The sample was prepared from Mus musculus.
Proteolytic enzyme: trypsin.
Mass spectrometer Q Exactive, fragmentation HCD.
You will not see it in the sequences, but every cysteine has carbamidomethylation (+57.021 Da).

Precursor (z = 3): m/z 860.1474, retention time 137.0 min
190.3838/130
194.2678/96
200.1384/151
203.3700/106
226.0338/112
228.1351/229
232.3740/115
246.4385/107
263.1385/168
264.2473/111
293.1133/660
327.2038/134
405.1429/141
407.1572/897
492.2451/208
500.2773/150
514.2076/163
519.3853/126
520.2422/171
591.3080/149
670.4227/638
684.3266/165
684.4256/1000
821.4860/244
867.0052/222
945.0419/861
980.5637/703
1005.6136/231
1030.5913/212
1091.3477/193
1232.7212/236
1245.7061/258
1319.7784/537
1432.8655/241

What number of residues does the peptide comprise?
The peptide is 25 residues long.

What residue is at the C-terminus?
Lysine, i.e. K.

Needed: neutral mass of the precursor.
2577.420 Da, which is the difference m/z − 1.00728 multiplied by 3.

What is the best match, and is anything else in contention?
YENLVAGVSGGVLSNLALHPLDLVK - firm

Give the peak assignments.
200.1384 [internal NL-CO] | 228.1351 [internal NL] | 293.1133 [b(2)] | 327.2038 [internal NLV] | 407.1572 [b(3)] | 492.2451 [a(4)] | 520.2422 [b(4)] | 684.4256 [y(6)] | 821.4860 [y(7)] | 867.0052 [y(17)++] | 945.0419 [y(19)++] | 980.5637 [y(20)++] | 1005.6136 [y(9)] | 1232.7212 [y(11)] | 1319.7784 [y(12)] | 1432.8655 [y(13)]

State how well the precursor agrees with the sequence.
With a calculated m/z of 860.1462, the error comes to +1.4 ppm.

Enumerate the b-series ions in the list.
b2, b3 and b4.

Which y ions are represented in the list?
y6, y7, y9, y11, y12, y13, y17, y19 and y20.

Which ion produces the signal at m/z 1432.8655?
The ion observed at m/z 1432.8655 is y(13). It represents the last 13 residues (LSNLALHPLDLVK), charge 1+.